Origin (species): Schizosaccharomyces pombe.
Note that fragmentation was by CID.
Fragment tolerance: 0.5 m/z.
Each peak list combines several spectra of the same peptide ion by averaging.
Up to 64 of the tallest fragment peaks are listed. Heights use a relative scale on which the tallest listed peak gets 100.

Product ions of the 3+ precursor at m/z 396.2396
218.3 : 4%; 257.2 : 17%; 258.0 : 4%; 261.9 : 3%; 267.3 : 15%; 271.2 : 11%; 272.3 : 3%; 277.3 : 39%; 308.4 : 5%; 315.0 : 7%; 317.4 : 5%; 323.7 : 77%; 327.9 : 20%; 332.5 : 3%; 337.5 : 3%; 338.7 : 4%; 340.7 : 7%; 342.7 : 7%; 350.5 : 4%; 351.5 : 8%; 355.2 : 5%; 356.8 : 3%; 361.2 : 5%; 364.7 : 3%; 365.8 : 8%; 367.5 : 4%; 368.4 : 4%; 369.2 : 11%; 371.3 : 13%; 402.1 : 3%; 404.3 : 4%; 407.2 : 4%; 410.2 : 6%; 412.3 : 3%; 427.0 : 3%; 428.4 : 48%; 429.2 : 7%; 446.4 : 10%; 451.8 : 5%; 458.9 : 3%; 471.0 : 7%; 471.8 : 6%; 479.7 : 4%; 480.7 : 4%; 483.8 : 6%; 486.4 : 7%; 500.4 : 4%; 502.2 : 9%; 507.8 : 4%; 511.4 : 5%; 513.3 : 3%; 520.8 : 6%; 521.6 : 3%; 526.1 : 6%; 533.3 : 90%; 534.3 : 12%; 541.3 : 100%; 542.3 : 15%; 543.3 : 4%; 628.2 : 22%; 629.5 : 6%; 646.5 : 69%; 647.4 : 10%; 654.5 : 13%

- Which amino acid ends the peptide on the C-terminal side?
  Residue: lysine (K).

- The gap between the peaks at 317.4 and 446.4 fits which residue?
  Here the gap is 129.0, a match for glutamate (E) with its residue mass of 129.0.

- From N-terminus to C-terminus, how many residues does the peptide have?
  A total of 11 residues.

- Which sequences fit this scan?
  KIDAILSEVAK (almost certain)

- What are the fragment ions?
  218.3 is y(2)+, 267.3 is y(5)++, 271.2 is b(5)++, 317.4 is y(3)+, 323.7 is y(6)++, 327.9 is b(6)++, 371.3 is b(7)++ or y(7)-H2O++, 428.4 is b(4)+, 429.2 is b(4)+ M+1, 446.4 is y(4)+, 533.3 is y(5)+, 534.3 is y(5)+ M+1, 541.3 is b(5)+, 542.3 is b(5)+ M+1, 646.5 is y(6)+, 647.4 is y(6)+ M+1, 654.5 is b(6)+